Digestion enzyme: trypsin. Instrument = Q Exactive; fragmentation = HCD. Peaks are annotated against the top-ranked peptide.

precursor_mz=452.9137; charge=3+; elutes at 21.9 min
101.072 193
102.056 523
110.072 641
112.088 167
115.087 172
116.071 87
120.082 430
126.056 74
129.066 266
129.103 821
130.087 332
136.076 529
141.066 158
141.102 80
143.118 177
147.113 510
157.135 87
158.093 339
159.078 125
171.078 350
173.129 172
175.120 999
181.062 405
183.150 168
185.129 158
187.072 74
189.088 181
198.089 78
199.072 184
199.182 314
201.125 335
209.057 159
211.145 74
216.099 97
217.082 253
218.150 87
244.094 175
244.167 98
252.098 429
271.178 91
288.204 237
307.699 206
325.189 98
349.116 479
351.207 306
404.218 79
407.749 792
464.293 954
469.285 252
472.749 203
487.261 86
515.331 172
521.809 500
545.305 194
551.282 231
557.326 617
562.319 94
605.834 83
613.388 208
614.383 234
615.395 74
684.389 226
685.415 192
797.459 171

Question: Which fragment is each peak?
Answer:
175.120,y(1)
288.204,y(2)
545.305,y(4)
351.207,y(5)²⁺
407.749,y(6)²⁺
464.293,y(7)²⁺
521.809,y(8)²⁺
557.326,y(9)²⁺
244.094,b(2)
158.093,y(1)-NH3
271.178,y(2)-NH3
684.389,y(5)-NH3
797.459,y(6)-NH3
605.834,y(10)-NH3²⁺
102.056,a(1)
216.099,a(2)
101.072,imm. Q
112.088,imm. R-NH3

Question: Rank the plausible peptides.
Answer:
  ENADIIREQIR [confident]

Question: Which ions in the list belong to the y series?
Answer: y1, y2, y4, y5, y6, y7, y8 and y9.